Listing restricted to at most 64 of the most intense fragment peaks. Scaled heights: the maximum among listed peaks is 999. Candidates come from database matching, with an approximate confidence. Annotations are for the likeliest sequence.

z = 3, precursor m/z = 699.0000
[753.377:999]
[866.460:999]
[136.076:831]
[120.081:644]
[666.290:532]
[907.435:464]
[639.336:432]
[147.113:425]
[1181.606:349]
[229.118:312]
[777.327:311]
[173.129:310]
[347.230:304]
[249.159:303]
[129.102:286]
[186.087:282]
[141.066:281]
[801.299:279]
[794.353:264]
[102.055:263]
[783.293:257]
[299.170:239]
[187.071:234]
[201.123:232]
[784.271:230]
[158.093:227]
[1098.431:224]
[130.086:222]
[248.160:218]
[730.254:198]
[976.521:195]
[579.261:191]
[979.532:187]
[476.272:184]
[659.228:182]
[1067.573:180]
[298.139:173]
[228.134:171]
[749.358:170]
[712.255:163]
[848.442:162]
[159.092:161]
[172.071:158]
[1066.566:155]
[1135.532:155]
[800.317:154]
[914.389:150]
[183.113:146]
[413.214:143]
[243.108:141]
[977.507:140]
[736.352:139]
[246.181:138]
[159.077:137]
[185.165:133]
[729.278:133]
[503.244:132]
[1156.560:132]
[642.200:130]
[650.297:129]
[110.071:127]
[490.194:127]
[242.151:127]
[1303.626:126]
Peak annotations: 102.055 imm E | 129.102 y(1)-18 | 130.086 y(1)-17 | 136.076 imm Y | 147.113 y(1) | 158.093 NA-28 internal | 159.077 a(2) | 172.071 GN internal | 173.129 SL-28 internal | 183.113 SL-18 internal | 186.087 NA internal | 187.071 b(2) | 201.123 SL internal | 228.134 LN internal | 229.118 ID internal | 243.108 AGN internal | 246.181 y(2) | 347.230 y(3) | 476.272 y(4) | 639.336 y(5) | 642.200 b(7)-17 | 659.228 b(7) | 712.255 b(8)-18 | 730.254 b(8) | 736.352 y(6)-17 | 753.377 y(6) | 783.293 b(9)-18 | 784.271 b(9)-17 | 801.299 b(9) | 848.442 y(7)-18 | 866.460 y(7) | 914.389 b(10) | 1066.566 y(9) | 1067.573 y(9) M+1 | 1098.431 b(12)-18 | 1181.606 y(10)
First choice: ADN[+0.9840]DAGNAAIDSLLNYETVK (prob. 50%); ADNDAGN[+0.9840]AAIDSLLNYETVK (prob. 45%)
Species: Homo sapiens
Precursor neutral mass: 2093.978 Da

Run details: Sample: Homo sapiens. Peptides were generated by digestion with trypsin. Fragmentation used: HCD.